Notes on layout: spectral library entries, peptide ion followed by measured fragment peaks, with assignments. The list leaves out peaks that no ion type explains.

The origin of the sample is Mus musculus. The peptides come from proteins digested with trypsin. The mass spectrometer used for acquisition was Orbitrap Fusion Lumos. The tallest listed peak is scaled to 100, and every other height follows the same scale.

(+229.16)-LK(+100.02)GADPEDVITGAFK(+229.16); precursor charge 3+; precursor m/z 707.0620
814.451, 100 "b5"
752.450, 55 "y5"
342.130, 53 "internal DPE"
651.403, 46 "y4"
1155.572, 42 "b8"
376.276, 41 "y1"
523.344, 34 "y2"
230.170, 22 "intact tag"
699.424, 17 "b4"
594.381, 17 "y3"
120.081, 14 "immonium F"
865.534, 11 "y6"
1254.641, 11 "b9"
571.365, 9 "b2"
457.157, 9 "internal DPED"
227.103, 7 "internal PE"
343.254, 6 "b1"
578.290, 5 "b8++"
215.139, 5 "internal IT"
569.285, 5 "b8-H2O++"
456.255, 5 "b6++"
102.055, 4 "immonium E"
628.386, 4 "b3"
1040.545, 4 "b7"
Probability: 90%

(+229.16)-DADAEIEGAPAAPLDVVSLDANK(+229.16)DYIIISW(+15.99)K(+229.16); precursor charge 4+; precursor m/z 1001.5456
731.341, 100 "b5"
1101.525, 69 "b9"
376.275, 52 "y1"
230.170, 47 "intact tag"
1030.488, 42 "b8"
1332.756, 38 "y19++ 13C"
844.424, 36 "b6"
665.381, 34 "y3"
1071.107, 30 "y14++ 13C"
326.171, 27 "internal PLD"
169.097, 27 "internal AP"
240.134, 24 "internal APA"
602.298, 24 "b4"
1332.253, 21 "y19++"
778.466, 21 "y4"
531.261, 21 "b3"
973.468, 21 "b7"
913.531, 20 "y11++ 13C"
1070.603, 19 "y14++"
425.240, 18 "internal PLDV"
1120.641, 17 "y15++ 13C"
913.034, 15 "y11++"
102.055, 12 "immonium E"
891.549, 12 "y5"
141.102, 11 "internal AP-CO"
578.349, 11 "y2"
1073.531, 9 "a9"
1227.185, 8 "y17++"
1120.139, 8 "y15++"
Probability: 90%

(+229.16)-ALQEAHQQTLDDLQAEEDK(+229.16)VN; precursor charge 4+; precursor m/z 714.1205
790.400, 100 "b12++"
230.170, 26 "intact tag"
732.886, 19 "b11++"
568.307, 19 "b8++"
618.831, 17 "b9++"
846.942, 16 "b13++"
609.825, 15 "b9-H2O++"
833.454, 14 "y5"
742.430, 12 "b5"
504.277, 10 "b7++"
879.489, 9 "b6"
781.890, 9 "b12-NH3++"
704.414, 9 "y4"
602.335, 9 "internal EDK(+229.16)"
1033.536, 8 "y7"
671.393, 8 "b4"
816.432, 8 "y5-NH3"
675.373, 8 "b10++"
962.499, 7 "y6"
589.388, 7 "y3"
910.971, 7 "b14++"
572.361, 7 "y3-NH3"
731.378, 7 "internal EEDK(+229.16)"
666.367, 6 "b10-H2O++"
781.394, 6 "b12-H2O++"
687.388, 6 "y4-NH3"
1007.547, 5 "b7"
1016.511, 5 "y7-NH3"
473.293, 5 "internal DK(+229.16)"
101.071, 5 "immonium Q"
201.087, 5 "internal EA"
945.475, 5 "y6-NH3"
Probability: 99%

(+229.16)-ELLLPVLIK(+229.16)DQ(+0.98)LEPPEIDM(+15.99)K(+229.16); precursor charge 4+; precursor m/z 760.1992
982.607, 100 "b13++"
698.465, 100 "b4"
537.789, 95 "y7++"
585.381, 66 "b3"
505.789, 58 "y7-CH4SO++"
861.544, 37 "b11++"
574.340, 34 "y3-CH4SO"
918.086, 29 "b12++"
638.338, 28 "y3"
376.275, 26 "y1"
230.170, 26 "intact tag"
459.313, 25 "y2-CH4SO"
472.297, 23 "b2"
894.586, 23 "b6"
523.311, 20 "y2"
797.023, 19 "b10++"
977.516, 19 "y6"
324.155, 19 "internal EPP"
913.518, 19 "y6-CH4SO"
1010.571, 19 "y7-CH4SO"
489.262, 18 "y6++"
687.424, 18 "y4-CH4SO"
1074.569, 17 "y7"
359.213, 16 "b1"
227.102, 15 "internal EP"
751.423, 14 "y4"
739.509, 11 "b9++"
457.263, 11 "y6-CH4SO++"
1007.669, 10 "b7"
715.419, 10 "internal IK(+229.16)DQ(+0.98)"
552.266, 8 "internal PPEID"
816.466, 8 "y5-CH4SO"
Probability: 98%